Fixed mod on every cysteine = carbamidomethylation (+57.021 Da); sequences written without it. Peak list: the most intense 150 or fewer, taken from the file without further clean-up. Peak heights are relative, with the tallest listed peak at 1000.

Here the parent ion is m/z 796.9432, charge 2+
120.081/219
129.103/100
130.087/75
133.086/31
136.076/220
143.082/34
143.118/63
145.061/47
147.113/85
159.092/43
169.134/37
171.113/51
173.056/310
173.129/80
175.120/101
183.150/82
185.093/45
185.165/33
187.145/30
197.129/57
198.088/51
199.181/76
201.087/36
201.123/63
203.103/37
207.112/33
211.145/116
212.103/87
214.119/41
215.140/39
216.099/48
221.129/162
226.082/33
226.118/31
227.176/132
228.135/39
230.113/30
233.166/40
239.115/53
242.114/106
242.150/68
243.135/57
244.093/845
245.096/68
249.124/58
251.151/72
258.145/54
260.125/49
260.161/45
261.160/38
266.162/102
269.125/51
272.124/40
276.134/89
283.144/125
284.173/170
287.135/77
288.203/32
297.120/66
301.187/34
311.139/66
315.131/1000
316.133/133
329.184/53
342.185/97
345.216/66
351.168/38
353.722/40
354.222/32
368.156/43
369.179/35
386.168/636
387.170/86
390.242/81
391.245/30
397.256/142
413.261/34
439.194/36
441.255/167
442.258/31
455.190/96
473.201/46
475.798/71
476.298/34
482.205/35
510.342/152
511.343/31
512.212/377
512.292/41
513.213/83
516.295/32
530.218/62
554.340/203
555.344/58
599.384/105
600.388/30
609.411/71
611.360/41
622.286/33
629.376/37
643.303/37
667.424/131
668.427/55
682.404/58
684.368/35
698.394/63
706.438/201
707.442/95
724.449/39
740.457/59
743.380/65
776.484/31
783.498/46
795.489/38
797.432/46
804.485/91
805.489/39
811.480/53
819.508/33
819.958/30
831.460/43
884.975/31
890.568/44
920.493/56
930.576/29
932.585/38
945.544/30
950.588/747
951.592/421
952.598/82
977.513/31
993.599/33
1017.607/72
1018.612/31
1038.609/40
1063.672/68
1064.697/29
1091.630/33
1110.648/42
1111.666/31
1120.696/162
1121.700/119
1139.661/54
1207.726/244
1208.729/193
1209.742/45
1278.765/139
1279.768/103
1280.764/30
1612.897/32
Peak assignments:
ion	m/z
y1	147.113
y2	284.173
y3	397.256
y4	510.342
y5	609.411
y6	740.457
y8	950.588
y8 2+	475.798
y9	1063.672
y10	1120.696
y11	1207.726
y12	1278.765
b1	173.056
b2	244.093
b3	315.131
b4	386.168
b5	473.201
b6	530.218
b7	643.303
y1-H2O	129.103
y1-NH3	130.087
y2-H2O	266.162
b2-H2O	226.082
b3-H2O	297.120
b4-H2O	368.156
b5-H2O	455.190
b6-H2O	512.212
a1	145.061
a2	216.099
a3	287.135
internal AA	143.082
internal GL-CO	143.118
internal GL	171.113
internal LP-CO	183.150
internal II-CO	199.181
internal LP	211.145
internal AAS-H2O	212.103
internal AAA	214.119
internal II	227.176
internal AAS	230.113
internal IH	251.151
internal SGL	258.145
internal ASGL	329.184
internal PLM	342.185
internal PLMV	441.255
internal PLMVI	554.340
internal PLMVII	667.424
b2 13C	245.096
b3 13C	316.133
b4 13C	387.170
internal PLMV 13C	442.258
y8 2+ 13C	476.298
y4 13C	511.343
b6-H2O 13C	513.213
internal PLMVI 13C	555.344
internal PLMVII 13C	668.427
y8 13C	951.592
y8 13C2	952.598
y10 13C	1121.700
y11 13C	1208.729
y11 13C2	1209.742
y12 13C	1279.768
y12 13C2	1280.764
Candidate sequences: {"(+43.01)-EAAASGLPLMVIIHK": 0.99}
Modified residues: carbamylation on the N-terminus | Elemental formula: C71H121N19O20S | Theoretical neutral mass: 1591.8756 Da | Precursor mass error: -2.4 ppm | Source protein: Thioredoxin domain-containing protein 12 (TXNDC12, O95881) | Protein positions: 49-63 | Protein's organism: Homo sapiens | Observed mass: 1591.872 Da

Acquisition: Source species: Homo sapiens. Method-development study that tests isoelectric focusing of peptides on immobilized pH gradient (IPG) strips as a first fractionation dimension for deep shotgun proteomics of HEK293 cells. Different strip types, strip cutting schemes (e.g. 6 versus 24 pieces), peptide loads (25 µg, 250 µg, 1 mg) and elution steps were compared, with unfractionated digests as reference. Conditions of this sample: run type: fraction series; strain: HEK293; material: cells; dose: 250 µg peptide; fraction: 04. The protease used was trypsin. The spectra were recorded with HCD fragmentation.